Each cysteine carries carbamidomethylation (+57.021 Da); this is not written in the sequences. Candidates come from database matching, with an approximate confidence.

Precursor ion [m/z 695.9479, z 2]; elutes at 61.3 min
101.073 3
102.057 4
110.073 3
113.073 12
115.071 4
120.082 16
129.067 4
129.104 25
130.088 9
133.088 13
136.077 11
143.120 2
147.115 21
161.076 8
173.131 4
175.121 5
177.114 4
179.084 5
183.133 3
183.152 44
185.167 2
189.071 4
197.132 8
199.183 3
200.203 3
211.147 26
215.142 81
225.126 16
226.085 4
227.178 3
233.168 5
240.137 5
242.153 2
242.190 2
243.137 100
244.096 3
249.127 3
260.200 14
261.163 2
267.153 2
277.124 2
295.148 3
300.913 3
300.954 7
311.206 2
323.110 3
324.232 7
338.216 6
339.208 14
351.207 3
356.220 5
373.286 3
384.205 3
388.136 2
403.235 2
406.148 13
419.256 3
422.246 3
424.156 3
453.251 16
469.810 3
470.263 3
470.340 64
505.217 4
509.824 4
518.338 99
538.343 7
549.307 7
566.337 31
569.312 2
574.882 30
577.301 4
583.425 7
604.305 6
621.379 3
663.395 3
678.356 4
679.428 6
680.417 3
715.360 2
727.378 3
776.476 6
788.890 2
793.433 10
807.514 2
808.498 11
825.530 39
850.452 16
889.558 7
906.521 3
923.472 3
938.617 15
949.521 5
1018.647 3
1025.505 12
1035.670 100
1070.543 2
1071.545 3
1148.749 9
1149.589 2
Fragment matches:
y1 +K: 147.115
y2 +L: 260.200
y3 +I: 373.286
y4 +P: 470.340
y5 +I: 583.425
y7 +QN: 825.530
y8 +I: 938.617
y8^2: 469.810
y9 +P: 1035.670
y9^2: 518.338
y10 +L: 1148.749
y10^2: 574.882
b2 +EI: 243.137
b3 +L: 356.220
y1-H2O: 129.104
y1-NH3: 130.088
y2-H2O: 242.190
y7-NH3: 808.498
y9-NH3: 1018.647
y9-NH3^2: 509.824
b2-H2O: 225.126
a1: 102.057
a2: 215.142
internal LP-CO: 183.152
internal IL-CO: 199.183
internal LP: 211.147
internal IL: 227.178
internal IQ: 242.153
internal ILP: 324.232
internal PIQ: 339.208
internal PIQN: 453.251
internal PIQNI: 566.337
internal PIQNIP: 663.395
immonium Q: 101.073
Best hit: EILPIQNIPILK
Chance of being right: 99%
Not ruled out: none close
PTMs: none
Formula: C66H115N15O17
Calculated mass: 1389.8595 Da
Error: +15.6 ppm
Matched intensity: 72%
Bonds covered: 9 of 11
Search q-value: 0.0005
Source protein: Ethanolamine ammonia-lyase reactivating factor EutA (eutA, A0AAW9JQH7)
Position in protein: 334-345
Taxon: Carnobacterium maltaromaticum
Residues whose order the peaks leave open: E1-I2, Q6-N7

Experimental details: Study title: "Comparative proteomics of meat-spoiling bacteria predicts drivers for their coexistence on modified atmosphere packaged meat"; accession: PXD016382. Sample conditions: material: bacterial cells; medium: meat simulation medium; time: exponential growth phase. Digestion of the proteins employed trypsin. Spectra from Q Exactive HF-X, fragmentation method HCD.